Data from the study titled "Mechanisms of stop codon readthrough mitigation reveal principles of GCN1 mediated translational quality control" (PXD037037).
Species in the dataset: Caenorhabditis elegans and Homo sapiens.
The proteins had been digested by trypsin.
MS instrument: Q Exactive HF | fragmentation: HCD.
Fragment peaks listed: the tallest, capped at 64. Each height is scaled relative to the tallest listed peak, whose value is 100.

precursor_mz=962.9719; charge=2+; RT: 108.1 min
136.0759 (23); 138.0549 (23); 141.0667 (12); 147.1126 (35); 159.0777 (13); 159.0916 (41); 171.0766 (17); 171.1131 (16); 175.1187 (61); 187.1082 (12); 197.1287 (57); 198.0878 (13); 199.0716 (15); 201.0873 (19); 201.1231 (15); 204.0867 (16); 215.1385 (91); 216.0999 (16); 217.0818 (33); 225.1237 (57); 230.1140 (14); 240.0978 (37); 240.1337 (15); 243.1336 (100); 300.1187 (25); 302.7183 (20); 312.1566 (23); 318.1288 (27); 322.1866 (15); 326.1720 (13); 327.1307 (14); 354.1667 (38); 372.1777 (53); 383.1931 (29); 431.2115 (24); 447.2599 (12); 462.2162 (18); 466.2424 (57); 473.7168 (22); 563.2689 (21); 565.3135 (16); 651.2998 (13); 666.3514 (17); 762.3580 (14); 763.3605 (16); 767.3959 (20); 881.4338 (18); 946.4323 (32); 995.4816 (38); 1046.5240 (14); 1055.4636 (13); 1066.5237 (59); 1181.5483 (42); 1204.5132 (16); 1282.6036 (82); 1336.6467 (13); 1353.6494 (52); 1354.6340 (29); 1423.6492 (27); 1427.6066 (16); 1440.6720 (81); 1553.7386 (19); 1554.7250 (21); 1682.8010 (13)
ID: ELELSATDANNTTVGSFR
Assignment confidence: high, 99%
PTMs: none
Explained intensity: 57%
Bond coverage: 15 of 17
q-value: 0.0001
Protein: Spindle-defective protein 5 (spd-5, P91349)
Species: Caenorhabditis elegans
Measured neutral mass: 1923.929 Da
Order taken from the database: E1-L2, G15-S16
Ions assigned:
141.0667: internal SA-H2O
159.0777: internal SA
175.1187: y1+
199.0716: internal TD-H2O
201.1231: internal LS
215.1385: a2+
217.0818: internal TD
225.1237: b2-H2O+
243.1336: b2+
322.1866: y2+
354.1667: b3-H2O+
372.1777: b3+
466.2424: y4+
565.3135: y5+
666.3514: y6+
767.3959: y7+
881.4338: y8+
995.4816: y9+
1066.5237: y10+
1181.5483: y11+
1282.6036: y12+
1353.6494: y13+
1423.6492: y14-NH3+
1440.6720: y14+
1553.7386: y15+
1682.8010: y16+